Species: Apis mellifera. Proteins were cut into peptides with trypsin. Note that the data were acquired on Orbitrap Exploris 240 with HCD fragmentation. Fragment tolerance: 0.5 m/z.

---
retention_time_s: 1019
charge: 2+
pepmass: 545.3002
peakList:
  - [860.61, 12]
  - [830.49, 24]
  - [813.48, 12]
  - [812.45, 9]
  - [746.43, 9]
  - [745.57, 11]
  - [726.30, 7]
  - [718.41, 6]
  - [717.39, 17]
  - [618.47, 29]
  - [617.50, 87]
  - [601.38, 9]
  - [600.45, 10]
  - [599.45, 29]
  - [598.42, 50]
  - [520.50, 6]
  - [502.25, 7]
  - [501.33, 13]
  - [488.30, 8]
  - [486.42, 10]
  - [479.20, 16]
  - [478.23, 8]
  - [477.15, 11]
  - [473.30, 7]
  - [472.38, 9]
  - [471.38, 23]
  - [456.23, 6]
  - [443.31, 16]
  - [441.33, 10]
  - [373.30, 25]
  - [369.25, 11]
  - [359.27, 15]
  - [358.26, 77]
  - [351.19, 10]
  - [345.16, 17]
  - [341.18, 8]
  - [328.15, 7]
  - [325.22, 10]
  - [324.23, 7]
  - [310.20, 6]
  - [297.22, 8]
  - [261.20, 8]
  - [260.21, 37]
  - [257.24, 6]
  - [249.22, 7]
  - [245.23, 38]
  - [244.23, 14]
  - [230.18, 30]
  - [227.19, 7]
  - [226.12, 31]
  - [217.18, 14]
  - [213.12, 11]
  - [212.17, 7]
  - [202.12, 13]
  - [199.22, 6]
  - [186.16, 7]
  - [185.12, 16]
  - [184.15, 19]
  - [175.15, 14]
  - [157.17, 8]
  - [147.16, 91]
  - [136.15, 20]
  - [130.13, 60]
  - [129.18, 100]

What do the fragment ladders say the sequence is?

With m/z 545.3002 and charge 2+, the precursor has a neutral mass of 1088.586 Da.

Stepping through the y ions from the C-terminus, beginning from water plus a proton (19.018):
y1 147.16: +128.14 = K/Q
y2 260.21: +113.05 = L/I
y3 373.30: +113.09 = L/I
y4 520.50: +147.20 = F
y5 617.50: +97.00 = P
y6 745.57: +128.07 = K/Q
y7 860.61: +115.04 = D
Delta mass, final y ion to intact peptide (MH+): 228.98 = possibly D + N, or K/Q + T (order not shown)

b ladder as read from the N-terminus, with a proton (1.007) as the base:
b2 230.18: +229.17 = possibly D + N, or K/Q + T (order not shown)
b3 345.16: +114.98 = D
b4 473.30: +128.14 = K/Q
b6 717.39: +244.09 = possibly D + E, or F + P, or L/I + M, or M(+15.99) + P (order not shown)
b7 830.49: +113.10 = L/I
From the last b ion up to MH+ less water: 241.09 = possibly K/Q + L/I (order not shown)

Result: (229.17 Da)D(K/Q)PFLL(K/Q), incomplete where a mass is shown. L stands for leucine or isoleucine, which have the same mass.

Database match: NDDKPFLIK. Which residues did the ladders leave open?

Gap 229.17 -> ND (229.070)
Its calculated mass is 1088.587 Da, and the precursor gives 1088.586.

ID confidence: 99%
What each peak is: y(1)-H2O at 129.18 | y(1) at 147.16 | a(2) at 202.12 | b(2)-H2O at 212.17 | b(2)-NH3 at 213.12 | b(2) at 230.18 | y(2) at 260.21 | b(3)-NH3 at 328.15 | b(3) at 345.16 | y(3) at 373.30 | b(4)-NH3 at 456.23 | b(4) at 473.30 | y(8)²⁺ at 488.30 | y(4) at 520.50 | y(5) at 617.50 | y(5) M+1 at 618.47 | b(6) at 717.39 | b(6) M+1 at 718.41 | y(6) at 745.57 | b(7)-H2O at 812.45 | b(7)-NH3 at 813.48 | b(7) at 830.49 | y(7) at 860.61